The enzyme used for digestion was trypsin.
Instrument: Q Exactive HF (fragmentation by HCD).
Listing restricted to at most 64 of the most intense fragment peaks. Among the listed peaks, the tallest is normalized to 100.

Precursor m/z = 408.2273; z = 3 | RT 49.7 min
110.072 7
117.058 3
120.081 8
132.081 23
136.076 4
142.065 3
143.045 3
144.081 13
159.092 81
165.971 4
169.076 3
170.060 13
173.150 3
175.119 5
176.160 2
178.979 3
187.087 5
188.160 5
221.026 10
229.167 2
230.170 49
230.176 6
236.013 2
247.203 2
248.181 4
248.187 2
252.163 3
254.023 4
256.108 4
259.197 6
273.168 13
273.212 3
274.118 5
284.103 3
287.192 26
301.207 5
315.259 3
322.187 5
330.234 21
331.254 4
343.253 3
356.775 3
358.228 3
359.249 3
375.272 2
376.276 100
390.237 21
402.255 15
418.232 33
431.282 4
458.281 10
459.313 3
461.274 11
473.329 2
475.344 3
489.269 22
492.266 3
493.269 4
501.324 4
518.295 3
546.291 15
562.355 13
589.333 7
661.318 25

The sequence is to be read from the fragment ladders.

The precursor at m/z 408.2273, charge 3+, has a neutral mass of 1221.660 Da.

The b series goes from the N-terminus, and its starting value is a proton (1.007):
b1 287.192: +286.185 = G with the terminal +229.16
b2 418.232: +131.040 = M
b3 489.269: +71.037 = A
b4 546.291: +57.022 = G
b5 661.318: +115.027 = D
From the final b ion to the whole peptide (MH+ minus water): 543.34 = a gap that could be K(+229.16) + W

So far the sequence reads (tmt)-GMAGD(543.34 Da), with masses in place of the unread parts.

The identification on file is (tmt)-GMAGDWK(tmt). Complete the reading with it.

WK(tmt) weighs 543.337, for the gap of 543.34.
Peptide mass: 1221.658 Da (calculated).

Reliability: 99%
Peak labels: 376.276: y1 | 159.092: Imm-W | 230.170: intact tag | 418.232: b2 | 287.192: b1 | 661.318: b5 | 489.269: b3 | 390.237: a2 | 546.291: b4 | 562.355: y2 | 273.168: y2-NH3++ | 461.274: a3 | 259.197: a1 | 518.295: a4 | 359.249: y1-NH3